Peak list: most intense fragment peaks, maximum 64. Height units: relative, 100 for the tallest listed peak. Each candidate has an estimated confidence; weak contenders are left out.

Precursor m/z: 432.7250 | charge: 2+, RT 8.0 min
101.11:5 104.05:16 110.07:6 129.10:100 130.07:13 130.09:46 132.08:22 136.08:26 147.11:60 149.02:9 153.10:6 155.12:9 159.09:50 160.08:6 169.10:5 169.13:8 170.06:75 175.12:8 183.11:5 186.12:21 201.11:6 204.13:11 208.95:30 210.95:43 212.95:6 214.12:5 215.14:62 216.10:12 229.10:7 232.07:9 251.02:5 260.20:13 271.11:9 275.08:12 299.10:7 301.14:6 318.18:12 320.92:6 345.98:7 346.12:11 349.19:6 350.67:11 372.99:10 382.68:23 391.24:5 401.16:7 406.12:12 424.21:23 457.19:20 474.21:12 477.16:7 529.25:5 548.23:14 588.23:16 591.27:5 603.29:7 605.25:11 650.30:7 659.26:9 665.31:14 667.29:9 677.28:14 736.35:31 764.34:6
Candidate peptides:
1) KAC[Carbamidomethyl]NMLK (99%)
Theoretical neutral mass: 863.4357 Da
Backbone bonds with an ion: 5 of 6
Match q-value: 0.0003
Fragment assignments: 101.11 = a1; 104.05 = immonium M; 129.10 = y1-H2O; 130.09 = y1-NH3; 147.11 = y1; 183.11 = b2-NH3; 260.20 = y2; 346.12 = AC[Carbamidomethyl]N internal; 391.24 = y3; 424.21 = precursor-NH3++; 457.19 = b4-NH3; 474.21 = b4; 477.16 = AC[Carbamidomethyl]NM internal; 588.23 = b5-NH3; 605.25 = b5; 665.31 = y5; 736.35 = y6

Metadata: Material from Salmo salar was analysed. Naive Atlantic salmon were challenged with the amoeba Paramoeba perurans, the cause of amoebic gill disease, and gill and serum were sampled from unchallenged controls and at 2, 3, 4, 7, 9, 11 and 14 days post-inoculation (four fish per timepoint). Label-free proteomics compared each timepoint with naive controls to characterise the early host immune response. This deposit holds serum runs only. Experimental condition: material: blood serum. Cleavage enzyme: trypsin. The instrument was Q Exactive, and the fragmentation method was HCD.